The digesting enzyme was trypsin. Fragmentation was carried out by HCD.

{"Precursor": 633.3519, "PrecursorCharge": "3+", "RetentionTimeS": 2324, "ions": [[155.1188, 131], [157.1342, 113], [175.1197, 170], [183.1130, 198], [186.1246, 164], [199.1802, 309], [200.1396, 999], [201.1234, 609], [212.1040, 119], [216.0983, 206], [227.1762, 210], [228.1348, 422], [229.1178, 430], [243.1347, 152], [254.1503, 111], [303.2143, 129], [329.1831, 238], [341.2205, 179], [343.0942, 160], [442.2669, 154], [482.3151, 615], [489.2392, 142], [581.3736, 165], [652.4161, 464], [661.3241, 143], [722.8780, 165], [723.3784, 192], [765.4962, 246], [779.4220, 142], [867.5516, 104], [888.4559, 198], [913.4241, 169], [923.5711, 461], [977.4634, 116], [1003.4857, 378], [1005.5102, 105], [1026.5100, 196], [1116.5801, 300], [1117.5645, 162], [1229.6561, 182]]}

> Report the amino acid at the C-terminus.
Lysine, K.

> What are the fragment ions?
200.1396  a2+
228.1348  b2+
303.2143  y2+
329.1831  ISQ internal
341.2205  b3+
442.2669  IISQ internal
661.3241  y5+
722.8780  y12++
723.3784  y12++ isotope
779.4220  y13++
888.4559  y7+
1003.4857  y8+
1116.5801  y9+
1229.6561  y10+

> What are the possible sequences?
NLIISQLIDNINEDRK
Match probability: 99%

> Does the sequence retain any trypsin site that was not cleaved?
1 missed: after R15.

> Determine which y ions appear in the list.
y2, y5, y7, y8, y9, y10, y12 and y13.